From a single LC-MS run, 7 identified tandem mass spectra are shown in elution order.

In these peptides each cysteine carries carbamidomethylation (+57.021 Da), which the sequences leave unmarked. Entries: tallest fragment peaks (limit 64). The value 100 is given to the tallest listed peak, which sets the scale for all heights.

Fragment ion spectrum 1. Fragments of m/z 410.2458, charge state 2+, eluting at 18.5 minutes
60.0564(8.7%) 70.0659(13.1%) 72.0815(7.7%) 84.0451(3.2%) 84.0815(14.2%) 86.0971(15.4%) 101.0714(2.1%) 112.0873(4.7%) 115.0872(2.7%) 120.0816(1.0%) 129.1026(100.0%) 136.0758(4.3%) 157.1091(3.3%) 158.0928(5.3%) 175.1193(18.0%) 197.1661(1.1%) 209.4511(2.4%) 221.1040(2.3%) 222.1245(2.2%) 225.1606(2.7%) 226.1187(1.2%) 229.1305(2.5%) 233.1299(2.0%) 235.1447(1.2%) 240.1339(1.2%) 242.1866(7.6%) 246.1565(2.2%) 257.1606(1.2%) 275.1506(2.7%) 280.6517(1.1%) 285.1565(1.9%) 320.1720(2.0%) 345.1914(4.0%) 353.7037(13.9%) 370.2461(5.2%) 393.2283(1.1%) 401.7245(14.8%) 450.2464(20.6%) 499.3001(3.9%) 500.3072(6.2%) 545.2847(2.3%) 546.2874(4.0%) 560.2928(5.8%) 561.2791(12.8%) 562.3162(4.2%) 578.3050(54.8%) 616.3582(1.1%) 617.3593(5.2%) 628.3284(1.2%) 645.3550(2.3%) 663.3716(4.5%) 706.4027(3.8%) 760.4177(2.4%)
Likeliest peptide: LKQGFAR
Confidence in the match: 0.99
Lower-ranked matches: none
Share of listed intensity explained: 48%; Stretches of unproven order: none
Ion assignments: y(1) at 175.1193; y(2) at 246.1565; y(3) at 393.2283; y(4) at 450.2464; y(5) at 578.3050; y(6) at 706.4027; y(6)++ at 353.7037; b(2) at 242.1866; b(3) at 370.2461; y(1)-H2O at 157.1091; y(1)-NH3 at 158.0928; y(2)-NH3 at 229.1305; y(5)-NH3 at 561.2791; y(6)-NH3++ at 345.1914; b(2)-NH3 at 225.1606; KQ internal at 257.1606; immonium Q-NH3 at 84.0451; immonium K-NH3 at 84.0815; immonium L/I at 86.0971; immonium Q at 101.0714; immonium R-NH3 at 112.0873; immonium F at 120.0816

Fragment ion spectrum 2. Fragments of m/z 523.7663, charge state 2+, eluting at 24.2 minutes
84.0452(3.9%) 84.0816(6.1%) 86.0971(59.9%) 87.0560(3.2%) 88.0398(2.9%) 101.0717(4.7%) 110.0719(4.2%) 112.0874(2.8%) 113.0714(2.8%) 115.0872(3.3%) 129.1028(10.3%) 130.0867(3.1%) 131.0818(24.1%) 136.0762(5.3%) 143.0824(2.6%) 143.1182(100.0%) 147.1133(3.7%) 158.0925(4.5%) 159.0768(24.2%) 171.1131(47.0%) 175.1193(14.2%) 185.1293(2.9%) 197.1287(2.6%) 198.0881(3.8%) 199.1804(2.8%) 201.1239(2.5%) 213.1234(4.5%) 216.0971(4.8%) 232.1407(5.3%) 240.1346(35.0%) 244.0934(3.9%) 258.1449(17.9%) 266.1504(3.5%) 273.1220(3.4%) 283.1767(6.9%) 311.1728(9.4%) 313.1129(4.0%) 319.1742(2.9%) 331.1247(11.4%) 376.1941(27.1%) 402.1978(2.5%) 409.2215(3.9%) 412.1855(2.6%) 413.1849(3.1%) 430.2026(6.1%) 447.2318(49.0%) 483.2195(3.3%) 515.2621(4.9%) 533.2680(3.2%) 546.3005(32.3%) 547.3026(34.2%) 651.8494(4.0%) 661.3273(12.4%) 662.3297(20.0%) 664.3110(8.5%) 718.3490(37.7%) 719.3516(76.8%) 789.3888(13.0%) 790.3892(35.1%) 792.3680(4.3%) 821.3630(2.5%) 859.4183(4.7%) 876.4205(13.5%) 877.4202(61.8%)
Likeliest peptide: GLSAGDVAGSGR
Confidence in the match: 0.99
Lower-ranked matches: none
Share of listed intensity explained: 62%; Stretches of unproven order: G1-L2
Ion assignments: y(1) at 175.1193; y(2) at 232.1407; y(3) at 319.1742; y(4) at 376.1941; y(5) at 447.2318; y(6) at 546.3005; y(7) at 661.3273; y(8) at 718.3490; y(9) at 789.3888; y(10) at 876.4205; b(2) at 171.1131; b(3) at 258.1449; y(1)-NH3 at 158.0925; y(5)-NH3 at 430.2026; b(3)-H2O at 240.1346; b(4)-H2O at 311.1728; b(6)-H2O at 483.2195; a(2) at 143.1182; SA-CO internal at 131.0818; SA internal at 159.0768; SAG-H2O internal at 198.0881; LS internal at 201.1239; SAG internal at 216.0971; AGD internal at 244.0934; AGSG internal at 273.1220; SAGD internal at 331.1247; immonium L/I at 86.0971; immonium D at 88.0398; immonium R-NH3 at 112.0874

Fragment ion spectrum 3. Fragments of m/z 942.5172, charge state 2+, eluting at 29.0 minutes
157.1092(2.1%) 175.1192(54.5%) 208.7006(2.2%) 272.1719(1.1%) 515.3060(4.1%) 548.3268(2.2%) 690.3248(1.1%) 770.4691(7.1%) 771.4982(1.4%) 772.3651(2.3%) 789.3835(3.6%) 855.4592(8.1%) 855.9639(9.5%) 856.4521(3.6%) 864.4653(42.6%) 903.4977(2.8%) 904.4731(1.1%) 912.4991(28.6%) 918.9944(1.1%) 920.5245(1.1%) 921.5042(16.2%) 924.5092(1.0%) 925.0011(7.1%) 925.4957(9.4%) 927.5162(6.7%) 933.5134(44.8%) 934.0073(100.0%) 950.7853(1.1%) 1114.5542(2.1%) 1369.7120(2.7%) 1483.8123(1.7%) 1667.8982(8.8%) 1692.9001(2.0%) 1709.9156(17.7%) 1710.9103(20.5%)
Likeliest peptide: VGGANYQVPVEVRPSRR
Confidence in the match: 0.90
Lower-ranked matches: none
Share of listed intensity explained: 78%; Stretches of unproven order: V1-G2, G3-Q7, P9-E11, V12-R13, P14-R16
Ion assignments: y(1) at 175.1192; y(4) at 515.3060; y(6) at 770.4691; y(9)++ at 548.3268; y(15)++ at 864.4653; b(7) at 690.3248; b(8) at 789.3835; b(11) at 1114.5542; b(13) at 1369.7120; b(16) at 1709.9156; b(16)++ at 855.4592; y(1)-H2O at 157.1092; y(15)-NH3 at 1710.9103; y(15)-NH3++ at 855.9639; b(8)-NH3 at 772.3651; b(16)-NH3 at 1692.9001; p-H2O++ at 933.5134; p-NH3++ at 934.0073

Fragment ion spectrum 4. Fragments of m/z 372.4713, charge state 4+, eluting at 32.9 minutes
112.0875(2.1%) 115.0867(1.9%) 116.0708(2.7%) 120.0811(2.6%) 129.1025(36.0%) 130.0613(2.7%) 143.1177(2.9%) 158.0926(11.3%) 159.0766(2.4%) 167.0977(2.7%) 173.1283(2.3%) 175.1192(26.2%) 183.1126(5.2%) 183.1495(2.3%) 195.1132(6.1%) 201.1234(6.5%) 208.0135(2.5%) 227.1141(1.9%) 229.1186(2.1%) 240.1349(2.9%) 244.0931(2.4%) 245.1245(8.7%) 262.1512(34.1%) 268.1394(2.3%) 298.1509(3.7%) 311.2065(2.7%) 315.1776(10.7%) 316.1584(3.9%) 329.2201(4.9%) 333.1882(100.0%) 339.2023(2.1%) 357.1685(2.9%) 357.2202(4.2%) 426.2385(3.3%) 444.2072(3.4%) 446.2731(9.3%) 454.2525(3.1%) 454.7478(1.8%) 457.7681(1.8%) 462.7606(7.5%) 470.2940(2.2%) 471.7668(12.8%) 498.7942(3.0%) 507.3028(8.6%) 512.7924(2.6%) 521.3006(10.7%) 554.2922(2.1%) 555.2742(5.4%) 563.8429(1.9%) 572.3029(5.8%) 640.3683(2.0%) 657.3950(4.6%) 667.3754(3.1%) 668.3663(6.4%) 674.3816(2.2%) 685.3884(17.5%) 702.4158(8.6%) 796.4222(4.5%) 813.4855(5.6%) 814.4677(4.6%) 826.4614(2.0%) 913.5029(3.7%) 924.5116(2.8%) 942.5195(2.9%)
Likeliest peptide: KSLNEIKEVLASR
Confidence in the match: 0.99
Lower-ranked matches: none
Share of listed intensity explained: 73%; Stretches of unproven order: K1-L3, N4-E5
Ion assignments: y(1) at 175.1192; y(2) at 262.1512; y(3) at 333.1882; y(3)++ at 167.0977; y(4) at 446.2731; y(6) at 674.3816; b(3) at 329.2201; b(5) at 572.3029; b(6) at 685.3884; b(7) at 813.4855; b(8) at 942.5195; b(8)++ at 471.7668; b(9)++ at 521.3006; y(1)-NH3 at 158.0926; y(2)-NH3 at 245.1245; y(3)-H2O at 315.1776; y(3)-NH3 at 316.1584; b(3)-H2O at 311.2065; b(4)-NH3 at 426.2385; b(5)-H2O at 554.2922; b(5)-NH3 at 555.2742; b(6)-H2O at 667.3754; b(6)-NH3 at 668.3663; b(8)-H2O at 924.5116; b(8)-H2O++ at 462.7606; b(9)-NH3++ at 512.7924; a(6) at 657.3950; AS internal at 159.0766; SL-CO internal at 173.1283; SL-H2O internal at 183.1126; SL internal at 201.1234; EV internal at 229.1186; NE internal at 244.0931; SLNE internal at 444.2072; IKEV internal at 470.2940; immonium R-NH3 at 112.0875

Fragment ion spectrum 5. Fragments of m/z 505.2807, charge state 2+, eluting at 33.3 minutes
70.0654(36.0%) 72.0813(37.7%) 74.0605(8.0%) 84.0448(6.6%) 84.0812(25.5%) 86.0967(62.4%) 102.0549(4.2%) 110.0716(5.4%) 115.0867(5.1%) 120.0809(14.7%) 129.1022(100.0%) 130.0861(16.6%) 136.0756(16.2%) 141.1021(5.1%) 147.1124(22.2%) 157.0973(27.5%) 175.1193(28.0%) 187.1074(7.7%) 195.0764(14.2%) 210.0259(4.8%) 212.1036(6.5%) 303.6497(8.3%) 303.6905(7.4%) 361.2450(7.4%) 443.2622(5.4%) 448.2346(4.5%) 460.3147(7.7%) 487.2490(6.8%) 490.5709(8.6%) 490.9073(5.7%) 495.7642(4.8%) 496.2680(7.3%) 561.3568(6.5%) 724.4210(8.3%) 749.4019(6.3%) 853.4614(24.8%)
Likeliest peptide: GVEYTVTLK
Confidence in the match: 0.99
Lower-ranked matches: none
Share of listed intensity explained: 68%; From protein: Phosphoribosylformylglycinamidine synthase (purL, A0ABD6PZG9); Stretches of unproven order: G1-V2, T7-L8
Ion assignments: y(1) at 147.1124; y(3) at 361.2450; y(4) at 460.3147; y(5) at 561.3568; y(6) at 724.4210; y(7) at 853.4614; b(2) at 157.0973; y(1)-NH3 at 130.0861; a(2) at 129.1022; p-H2O++ at 496.2680; immonium V at 72.0813; immonium T at 74.0605; immonium E-H2O at 84.0448; immonium K-NH3 at 84.0812; immonium L/I at 86.0967; immonium E at 102.0549; immonium Y at 136.0756

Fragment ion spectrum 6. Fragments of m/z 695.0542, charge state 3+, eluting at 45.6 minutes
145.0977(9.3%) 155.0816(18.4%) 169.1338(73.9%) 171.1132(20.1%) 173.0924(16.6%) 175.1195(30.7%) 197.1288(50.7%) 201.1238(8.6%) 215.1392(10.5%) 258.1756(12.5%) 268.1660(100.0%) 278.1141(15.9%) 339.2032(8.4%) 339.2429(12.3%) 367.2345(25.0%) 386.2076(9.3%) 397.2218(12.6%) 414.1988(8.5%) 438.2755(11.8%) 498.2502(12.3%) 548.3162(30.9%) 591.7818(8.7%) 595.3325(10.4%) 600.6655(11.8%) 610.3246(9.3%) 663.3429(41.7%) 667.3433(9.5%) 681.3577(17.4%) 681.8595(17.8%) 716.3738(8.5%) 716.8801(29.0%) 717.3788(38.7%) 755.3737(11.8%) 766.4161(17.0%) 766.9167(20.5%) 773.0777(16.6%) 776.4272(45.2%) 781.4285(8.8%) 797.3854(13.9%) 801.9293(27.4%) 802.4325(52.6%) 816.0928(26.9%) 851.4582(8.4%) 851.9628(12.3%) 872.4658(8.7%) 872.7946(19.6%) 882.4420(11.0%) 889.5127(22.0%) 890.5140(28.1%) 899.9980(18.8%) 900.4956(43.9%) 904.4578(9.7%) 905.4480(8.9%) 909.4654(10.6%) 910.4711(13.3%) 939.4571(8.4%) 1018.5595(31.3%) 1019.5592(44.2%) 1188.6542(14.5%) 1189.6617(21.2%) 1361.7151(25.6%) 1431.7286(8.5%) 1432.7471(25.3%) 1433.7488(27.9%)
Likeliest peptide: ATLPVAVAGDGIEIIDSTGKR
Confidence in the match: 0.90
Lower-ranked matches: none
Share of listed intensity explained: 30%; Stretches of unproven order: A1-T2, L3-V7, A8-D10, G11-I12, S17-K20
Ion assignments: y(1) at 175.1195; y(5) at 548.3162; y(6) at 663.3429; y(7) at 776.4272; y(8) at 889.5127; y(9) at 1018.5595; y(11) at 1188.6542; y(14)++ at 716.3738; b(2) at 173.0924; b(2)-H2O at 155.0816; b(3)-H2O at 268.1660; a(2) at 145.0977; PVAV internal at 367.2345; y(11) isotope at 1189.6617

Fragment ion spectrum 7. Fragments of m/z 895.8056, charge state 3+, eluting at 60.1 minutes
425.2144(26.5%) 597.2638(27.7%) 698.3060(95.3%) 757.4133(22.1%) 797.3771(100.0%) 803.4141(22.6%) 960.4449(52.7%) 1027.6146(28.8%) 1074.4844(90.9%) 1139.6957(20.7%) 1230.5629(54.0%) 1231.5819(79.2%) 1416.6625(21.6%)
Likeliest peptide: KLGTGLLLTELMGQGVNYVTGDYSR
Confidence in the match: 0.90
Lower-ranked matches: none
Share of listed intensity explained: 73%; Stretches of unproven order: K1-L11, M12-Q14, G15-V16, G21-D22, Y23-R25
Ion assignments: y(3) at 425.2144; y(5) at 597.2638; y(6) at 698.3060; y(7) at 797.3771; y(8) at 960.4449; y(9) at 1074.4844; y(11) at 1230.5629; b(11) at 1139.6957

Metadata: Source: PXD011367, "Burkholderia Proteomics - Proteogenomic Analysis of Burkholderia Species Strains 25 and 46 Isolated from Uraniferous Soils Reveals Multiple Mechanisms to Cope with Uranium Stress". Species of origin: Burkholderia sp. H5.7(2011). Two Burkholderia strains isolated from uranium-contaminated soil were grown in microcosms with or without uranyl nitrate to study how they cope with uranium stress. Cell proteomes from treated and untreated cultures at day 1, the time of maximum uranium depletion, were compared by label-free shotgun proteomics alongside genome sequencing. Recorded for this sample: strain: SRS-46; genome: SAMN08567954; material: cells; treatment: untreated (no uranium); dose: 0 µM uranium; time: 1 day; medium: 4 M medium with 0.04% yeast extract. The protease here was trypsin. The experiment used Q Exactive as its mass spectrometer.